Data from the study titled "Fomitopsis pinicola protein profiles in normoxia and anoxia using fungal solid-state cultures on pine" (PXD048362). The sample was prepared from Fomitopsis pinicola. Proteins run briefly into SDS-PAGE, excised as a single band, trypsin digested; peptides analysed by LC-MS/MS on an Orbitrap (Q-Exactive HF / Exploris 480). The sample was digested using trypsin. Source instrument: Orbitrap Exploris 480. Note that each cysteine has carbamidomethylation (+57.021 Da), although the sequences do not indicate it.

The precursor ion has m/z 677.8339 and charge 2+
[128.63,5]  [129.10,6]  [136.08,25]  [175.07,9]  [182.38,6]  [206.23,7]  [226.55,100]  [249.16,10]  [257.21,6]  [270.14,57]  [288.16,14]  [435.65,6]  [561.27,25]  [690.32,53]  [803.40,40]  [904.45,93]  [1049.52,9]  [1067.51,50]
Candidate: SSLYTIENANSR, 99%
Chemical formula: C56H91N17O22
Theoretical neutral mass: 1353.6525 Da
Share of listed intensity explained: 70%
Protein: Ricin B lectin domain-containing protein (FOMPIDRAFT_82435, S8E2V5)
Neutral mass: 1353.653 Da
Marked peaks: 136.08 imm Y | 175.07 b2 | 270.14 b3-H2O | 288.16 b3 | 561.27 y5 | 690.32 y6 | 803.40 y7 | 904.45 y8 | 1067.51 y9